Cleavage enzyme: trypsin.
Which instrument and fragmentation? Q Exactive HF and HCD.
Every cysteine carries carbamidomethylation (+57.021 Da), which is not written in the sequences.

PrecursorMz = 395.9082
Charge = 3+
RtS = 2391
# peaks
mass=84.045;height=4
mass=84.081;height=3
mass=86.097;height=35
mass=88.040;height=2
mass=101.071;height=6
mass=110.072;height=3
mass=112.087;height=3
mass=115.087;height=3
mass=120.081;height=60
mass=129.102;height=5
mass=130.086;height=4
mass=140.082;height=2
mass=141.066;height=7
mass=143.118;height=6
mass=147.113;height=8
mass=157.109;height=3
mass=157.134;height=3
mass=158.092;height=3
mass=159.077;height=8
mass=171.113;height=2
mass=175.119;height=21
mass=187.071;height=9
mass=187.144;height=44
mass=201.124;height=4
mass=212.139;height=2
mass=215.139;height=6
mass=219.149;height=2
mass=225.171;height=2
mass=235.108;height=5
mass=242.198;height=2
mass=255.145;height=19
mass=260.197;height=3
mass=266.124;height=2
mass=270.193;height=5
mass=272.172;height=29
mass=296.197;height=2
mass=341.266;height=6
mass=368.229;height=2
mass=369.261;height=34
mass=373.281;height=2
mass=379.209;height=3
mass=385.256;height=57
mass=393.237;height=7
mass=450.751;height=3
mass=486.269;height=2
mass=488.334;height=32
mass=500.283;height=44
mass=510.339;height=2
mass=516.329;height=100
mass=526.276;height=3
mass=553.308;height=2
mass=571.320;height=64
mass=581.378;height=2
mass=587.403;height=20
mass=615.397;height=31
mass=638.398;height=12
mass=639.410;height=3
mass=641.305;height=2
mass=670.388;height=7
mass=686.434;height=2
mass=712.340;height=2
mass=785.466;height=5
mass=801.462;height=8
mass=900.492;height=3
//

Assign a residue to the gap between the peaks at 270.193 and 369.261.
The peaks are 99.068 apart, matching valine (V) with residue mass 99.068.

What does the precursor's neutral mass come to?
Subtract 1.00728 from the m/z and multiply the result by 3: 1184.703 Da.

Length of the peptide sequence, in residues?
Number of residues: 10.

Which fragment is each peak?
175.119: y1
272.172: y2
385.256: y3
500.283: y4
571.320: y5
670.388: y6
270.193: b2
369.261: b3
516.329: b4
615.397: b5
686.434: b6
801.462: b7
157.109: y1-H2O
158.092: y1-NH3
255.145: y2-NH3
368.229: y3-NH3
553.308: y5-H2O
242.198: a2
341.266: a3
488.334: a4
587.403: a5
143.118: int(VA-CO)
159.077: int(AD-CO)
171.113: int(VA)
187.071: int(AD)
86.097: Imm-L/I
88.040: Imm-D
112.087: Imm-R-NH3
120.081: Imm-F

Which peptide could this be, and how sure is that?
{"RIVFVADLPR": 0.99}